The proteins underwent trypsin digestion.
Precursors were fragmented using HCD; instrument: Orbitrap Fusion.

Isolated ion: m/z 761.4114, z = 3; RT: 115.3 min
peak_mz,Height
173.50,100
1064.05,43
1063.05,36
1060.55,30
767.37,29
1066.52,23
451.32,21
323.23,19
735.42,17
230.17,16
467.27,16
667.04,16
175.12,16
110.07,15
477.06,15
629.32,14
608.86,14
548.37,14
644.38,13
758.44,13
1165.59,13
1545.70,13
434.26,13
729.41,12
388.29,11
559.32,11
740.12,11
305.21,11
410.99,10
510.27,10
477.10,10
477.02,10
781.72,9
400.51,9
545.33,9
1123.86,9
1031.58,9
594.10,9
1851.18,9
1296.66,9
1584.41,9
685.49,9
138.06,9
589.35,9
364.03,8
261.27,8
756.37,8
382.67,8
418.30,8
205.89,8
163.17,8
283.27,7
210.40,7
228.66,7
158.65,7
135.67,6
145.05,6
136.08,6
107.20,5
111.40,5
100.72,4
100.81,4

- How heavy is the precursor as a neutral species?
  Neutral mass: 2281.212 Da; formula: (m/z − 1.00728) × 3.

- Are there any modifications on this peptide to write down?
  Yes. Mods: a TMTpro tag on the N-terminus, a TMTpro tag on K1 and carbamidomethylation on C3.

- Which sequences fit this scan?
  - (tmtpro)-K(tmtpro)GC(cam)YVALDQEAYTR, probability 99%

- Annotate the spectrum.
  {"136.08": "imm. Y", "175.12": "y1", "305.21": "intact tag", "510.27": "y4", "559.32": "b4²⁺", "608.86": "b5²⁺", "644.38": "b6²⁺", "758.44": "b8²⁺", "767.37": "y6", "1066.52": "y9", "1165.59": "y10", "1545.70": "y13"}

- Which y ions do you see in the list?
  y1, y4, y6, y9, y10 and y13.

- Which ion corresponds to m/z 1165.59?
  That's y10 at m/z 1165.59, in other words the last 10 residues (VALDQEAYTR), charge 1+.